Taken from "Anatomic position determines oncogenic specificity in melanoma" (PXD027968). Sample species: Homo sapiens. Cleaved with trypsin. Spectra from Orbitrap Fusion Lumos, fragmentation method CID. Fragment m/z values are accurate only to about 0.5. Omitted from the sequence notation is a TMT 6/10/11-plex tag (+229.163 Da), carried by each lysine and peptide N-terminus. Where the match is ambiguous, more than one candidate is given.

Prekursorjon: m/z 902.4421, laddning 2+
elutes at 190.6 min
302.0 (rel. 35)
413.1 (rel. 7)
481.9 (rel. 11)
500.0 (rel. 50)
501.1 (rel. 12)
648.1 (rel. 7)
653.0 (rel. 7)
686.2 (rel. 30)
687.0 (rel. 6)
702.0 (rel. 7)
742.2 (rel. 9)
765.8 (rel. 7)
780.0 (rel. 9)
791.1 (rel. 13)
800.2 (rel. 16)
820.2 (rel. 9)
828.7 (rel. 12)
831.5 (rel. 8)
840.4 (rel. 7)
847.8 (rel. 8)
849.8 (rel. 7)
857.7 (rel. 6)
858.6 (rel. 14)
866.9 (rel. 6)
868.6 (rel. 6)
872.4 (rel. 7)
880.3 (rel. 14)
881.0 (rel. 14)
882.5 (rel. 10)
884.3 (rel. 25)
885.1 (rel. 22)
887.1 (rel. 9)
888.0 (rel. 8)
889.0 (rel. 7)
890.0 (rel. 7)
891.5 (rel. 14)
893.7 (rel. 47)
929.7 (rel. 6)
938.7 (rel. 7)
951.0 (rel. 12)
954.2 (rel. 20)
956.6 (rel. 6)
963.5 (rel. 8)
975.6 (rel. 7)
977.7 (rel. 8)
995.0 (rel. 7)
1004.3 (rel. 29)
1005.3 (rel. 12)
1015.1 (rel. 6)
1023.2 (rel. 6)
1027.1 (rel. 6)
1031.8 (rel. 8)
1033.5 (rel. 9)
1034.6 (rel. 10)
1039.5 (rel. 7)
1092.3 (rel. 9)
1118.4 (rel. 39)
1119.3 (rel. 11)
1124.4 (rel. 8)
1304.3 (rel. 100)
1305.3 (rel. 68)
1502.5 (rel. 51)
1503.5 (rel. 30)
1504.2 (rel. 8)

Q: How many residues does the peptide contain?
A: It contains 15 residues.

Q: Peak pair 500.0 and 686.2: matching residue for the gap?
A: The spacing comes out at 186.2. That corresponds to tryptophan (W), residue mass 186.1.

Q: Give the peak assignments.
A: [(302.0, "y3 +PGE"), (500.0, "y5 +PT"), (686.2, "y6 +W"), (800.2, "y7 +N"), (501.1, "b3 +VGD"), (648.1, "b4 +F"), (820.2, "b6 +GD"), (1004.3, "b8 +AI"), (1118.4, "b9 +N"), (1304.3, "b10 +W"), (1502.5, "b12 +PT"), (481.9, "y5-H2O"), (893.7, "p-H2O++"), (687.0, "y6 M+1"), (1005.3, "b8 M+1"), (1119.3, "b9 M+1"), (1305.3, "b10 M+1"), (1503.5, "b12 M+1")]

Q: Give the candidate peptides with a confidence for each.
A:
#1 VGDFGDAINWPTPGE	high, 99%

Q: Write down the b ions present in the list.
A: b3, b4, b6, b8, b9, b10 and b12.